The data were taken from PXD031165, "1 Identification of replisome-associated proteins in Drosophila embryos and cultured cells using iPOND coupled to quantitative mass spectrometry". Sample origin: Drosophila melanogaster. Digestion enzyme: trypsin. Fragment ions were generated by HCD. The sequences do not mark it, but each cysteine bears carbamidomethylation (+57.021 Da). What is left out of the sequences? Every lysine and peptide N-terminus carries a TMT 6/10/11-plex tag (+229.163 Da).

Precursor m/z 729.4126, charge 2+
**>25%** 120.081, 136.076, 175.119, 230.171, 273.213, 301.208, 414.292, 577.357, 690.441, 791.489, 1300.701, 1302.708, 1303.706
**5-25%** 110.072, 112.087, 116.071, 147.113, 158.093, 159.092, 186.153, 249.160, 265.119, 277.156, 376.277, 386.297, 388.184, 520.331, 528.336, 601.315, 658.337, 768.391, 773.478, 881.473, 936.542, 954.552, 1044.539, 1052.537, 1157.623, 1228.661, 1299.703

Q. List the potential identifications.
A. ALYLTYVTER
Estimated confidence: near certain

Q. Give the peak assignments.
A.
136.076: imm. Y
230.171: tag ion
175.119: y1
301.208: b1
414.292: b2
791.489: b5
577.357: b3
273.213: a1
690.441: b4
249.160: internal LY-CO
1157.623: y9
1044.539: y8
773.478: b5-H2O
158.093: y1-NH3
954.552: b6
386.297: a2
277.156: internal LY
881.473: y7
768.391: y6
936.542: b6-H2O
265.119: internal TY
388.184: y3-NH3
112.087: imm. R-NH3

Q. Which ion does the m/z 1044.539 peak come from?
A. m/z: 1044.539 | Ion: y8 | Description: the last 8 residues (YLTYVTER), charge 1+